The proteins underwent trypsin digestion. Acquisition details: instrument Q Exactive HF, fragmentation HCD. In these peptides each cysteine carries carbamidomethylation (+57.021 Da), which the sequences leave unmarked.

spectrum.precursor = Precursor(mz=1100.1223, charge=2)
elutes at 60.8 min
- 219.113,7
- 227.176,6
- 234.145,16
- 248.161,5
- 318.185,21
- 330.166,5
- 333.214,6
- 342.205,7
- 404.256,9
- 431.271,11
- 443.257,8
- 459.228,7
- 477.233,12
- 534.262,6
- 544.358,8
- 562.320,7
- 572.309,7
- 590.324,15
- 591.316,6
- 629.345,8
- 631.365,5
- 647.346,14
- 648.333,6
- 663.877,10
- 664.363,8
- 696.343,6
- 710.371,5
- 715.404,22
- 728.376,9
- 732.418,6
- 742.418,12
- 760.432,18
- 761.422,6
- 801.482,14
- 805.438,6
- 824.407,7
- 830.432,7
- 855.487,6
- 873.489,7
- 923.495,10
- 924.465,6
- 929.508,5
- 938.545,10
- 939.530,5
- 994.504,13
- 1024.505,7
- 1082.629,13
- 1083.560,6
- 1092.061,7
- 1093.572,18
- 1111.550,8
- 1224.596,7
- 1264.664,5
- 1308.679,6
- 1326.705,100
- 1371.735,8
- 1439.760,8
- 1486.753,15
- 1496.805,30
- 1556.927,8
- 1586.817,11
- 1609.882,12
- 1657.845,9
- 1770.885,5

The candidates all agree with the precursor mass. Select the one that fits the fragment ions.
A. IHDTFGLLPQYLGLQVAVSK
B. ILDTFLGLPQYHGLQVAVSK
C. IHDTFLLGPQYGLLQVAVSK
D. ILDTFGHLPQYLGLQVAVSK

Answer: B

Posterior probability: 99%
Identified fragments: 227.176 b2, 234.145 y2, 318.185 internal FLG, 330.166 internal LDT, 333.214 y3, 342.205 b3, 404.256 y4, 443.257 b4, 477.233 internal LDTF, 572.309 b5-H2O, 590.324 b5, 631.365 y6, 696.343 internal PQYHGL, 728.376 b13²⁺, 742.418 b7-H2O, 760.432 b7, 801.482 y8, 855.487 b8-H2O, 929.508 y17²⁺, 938.545 y9, 1326.705 y12, 1496.805 y14, 1609.882 y15